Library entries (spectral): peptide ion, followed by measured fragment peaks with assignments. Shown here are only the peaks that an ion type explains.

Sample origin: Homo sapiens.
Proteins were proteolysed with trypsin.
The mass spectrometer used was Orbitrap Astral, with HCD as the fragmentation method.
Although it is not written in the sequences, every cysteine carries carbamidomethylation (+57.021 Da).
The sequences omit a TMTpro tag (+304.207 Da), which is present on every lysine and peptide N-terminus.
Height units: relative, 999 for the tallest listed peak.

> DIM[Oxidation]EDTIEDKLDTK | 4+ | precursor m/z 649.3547
217.083	130	DT internal
305.213	236	cleaved tag
381.736	105	y4-H2O^2+
420.241	461	b1
451.322	385	y1
533.323	999	b2
548.337	126	DK internal
552.367	308	y2
606.897	179	y5^2+
616.359	84	b3-CH4SO
644.849	179	prec-H2O^4+
659.367	99	EDK-H2O internal
664.403	190	y6^2+
667.396	396	y3
677.378	223	EDK internal
680.358	489	b3
728.927	317	y7^2+
745.404	83	b4-CH4SO
762.472	66	y4-H2O
780.484	142	y4
785.468	68	y8^2+
809.400	145	b4
826.986	77	y9-H2O^2+
835.991	67	y9^2+
893.508	61	y10^2+
907.969	93	b10^2+
924.428	197	b5
961.481	71	b6-CH4SO
1007.466	203	b6-H2O
1025.475	173	b6
Reliability: near certain

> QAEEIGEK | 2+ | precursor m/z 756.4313
305.212	413	cleaved tag
367.230	334	y4-NH3^2+
451.319	999	y1
580.360	407	y2
637.382	387	y3
747.909	270	prec-NH3^2+
750.464	621	y4
762.396	909	b4
875.481	450	b5
879.507	295	y5
1008.544	243	y6
1061.545	540	b7
1079.590	316	y7
Reliability: near certain